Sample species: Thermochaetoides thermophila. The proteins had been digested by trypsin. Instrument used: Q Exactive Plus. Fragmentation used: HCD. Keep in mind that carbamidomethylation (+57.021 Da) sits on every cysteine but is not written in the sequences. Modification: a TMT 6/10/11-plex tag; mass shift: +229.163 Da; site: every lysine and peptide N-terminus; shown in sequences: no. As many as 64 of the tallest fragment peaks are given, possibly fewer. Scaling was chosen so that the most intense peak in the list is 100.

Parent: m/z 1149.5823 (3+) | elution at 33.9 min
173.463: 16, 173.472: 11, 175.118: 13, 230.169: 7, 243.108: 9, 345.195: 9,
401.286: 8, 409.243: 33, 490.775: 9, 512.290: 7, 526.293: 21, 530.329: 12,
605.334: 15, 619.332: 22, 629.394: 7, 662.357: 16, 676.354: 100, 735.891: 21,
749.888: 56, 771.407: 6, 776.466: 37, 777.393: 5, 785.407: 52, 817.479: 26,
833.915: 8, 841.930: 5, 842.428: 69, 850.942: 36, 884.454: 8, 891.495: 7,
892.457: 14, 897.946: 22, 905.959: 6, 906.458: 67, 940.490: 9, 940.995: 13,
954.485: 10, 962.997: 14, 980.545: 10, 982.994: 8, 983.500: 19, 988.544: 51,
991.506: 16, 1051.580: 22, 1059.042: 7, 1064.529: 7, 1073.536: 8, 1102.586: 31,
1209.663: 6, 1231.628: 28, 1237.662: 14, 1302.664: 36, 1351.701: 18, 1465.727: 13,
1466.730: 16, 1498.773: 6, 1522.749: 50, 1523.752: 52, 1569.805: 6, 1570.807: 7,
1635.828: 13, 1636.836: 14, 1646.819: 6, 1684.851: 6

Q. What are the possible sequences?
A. {"DKDYAWNFANQLGYAENPDFVELLR": "99%"}

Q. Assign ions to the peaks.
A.
- 175.118: y1
- 230.169: whole tag
- 243.108: internal-NQ
- 345.195: b1
- 401.286: y3
- 409.243: b3++
- 490.775: b4++
- 526.293: b5++
- 530.329: y4
- 619.332: b6++
- 629.394: y5
- 676.354: b7++
- 749.888: b8++
- 776.466: y6
- 785.407: b9++
- 817.479: b3
- 833.915: b10-NH3++
- 842.428: b10++
- 891.495: y7
- 897.946: b11-NH3++
- 906.458: b11++
- 954.485: b12-NH3++
- 962.997: b12++
- 980.545: b4
- 982.994: b13-NH3++
- 983.500: b13-NH3++ 13C
- 988.544: y8
- 991.506: b13++
- 1051.580: b5
- 1064.529: b14-NH3++
- 1102.586: y9
- 1209.663: a6
- 1231.628: y10
- 1237.662: b6
- 1302.664: y11
- 1351.701: b7
- 1465.727: y12
- 1466.730: y12 13C
- 1498.773: b8
- 1522.749: y13
- 1523.752: y13 13C
- 1569.805: b9
- 1570.807: b9 13C
- 1635.828: y14
- 1636.836: y14 13C

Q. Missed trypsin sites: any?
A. Yes; the enzyme missed 1, after K2.